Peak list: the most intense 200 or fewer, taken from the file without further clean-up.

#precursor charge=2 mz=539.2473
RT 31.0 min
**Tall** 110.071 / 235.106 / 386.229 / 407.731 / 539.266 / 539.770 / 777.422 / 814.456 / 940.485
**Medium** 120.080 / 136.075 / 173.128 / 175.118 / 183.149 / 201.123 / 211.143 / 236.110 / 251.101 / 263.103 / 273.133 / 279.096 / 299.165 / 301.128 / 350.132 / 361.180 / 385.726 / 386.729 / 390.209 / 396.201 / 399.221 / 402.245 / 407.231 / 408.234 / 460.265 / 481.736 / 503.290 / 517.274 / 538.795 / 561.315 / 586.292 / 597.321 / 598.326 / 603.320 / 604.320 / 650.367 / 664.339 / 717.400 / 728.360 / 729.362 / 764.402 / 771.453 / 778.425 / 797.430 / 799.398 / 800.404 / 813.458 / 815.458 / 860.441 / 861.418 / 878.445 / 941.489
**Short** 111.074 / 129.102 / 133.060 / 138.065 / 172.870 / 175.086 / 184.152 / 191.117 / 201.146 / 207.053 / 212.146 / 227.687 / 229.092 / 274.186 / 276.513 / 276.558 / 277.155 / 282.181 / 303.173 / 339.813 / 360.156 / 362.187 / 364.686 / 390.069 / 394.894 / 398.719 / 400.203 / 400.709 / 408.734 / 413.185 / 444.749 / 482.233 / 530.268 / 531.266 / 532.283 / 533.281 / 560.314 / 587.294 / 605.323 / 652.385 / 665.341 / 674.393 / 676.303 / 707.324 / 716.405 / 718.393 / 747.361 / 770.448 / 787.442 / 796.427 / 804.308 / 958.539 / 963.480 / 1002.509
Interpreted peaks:
y1+	175.118
y2+	274.186
y3+	460.265
y4+	597.321
y4++	299.165
y5+	728.360
y5++	364.686
y6+	799.398
y6++	400.203
y7++	481.736
b2+	279.096
b3+	350.132
b6+	804.308
a2+	251.101
imm(H)	110.071
imm(Y)	136.075
imm(H) isotope	111.074
y7++ isotope	482.233
y4+ isotope	598.326
y5+ isotope	729.362
y6+ isotope	800.404
Proposed peptides:
* DYAMHWVR (very strong)
PTMs: none; Precursor error: -5.7 ppm; Intensity explained: 21%; Specificity: one end was not made by the enzyme; Order not shown by the fragments: none

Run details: The sample was obtained from Homo sapiens. Experimental condition: material: colon biopsy tissue; clinical group: severe ulcerative colitis; treatment: none (no infliximab history). Enzymatic digestion was performed using trypsin. MS2 spectra: HCD, acquired on Orbitrap Exploris 480.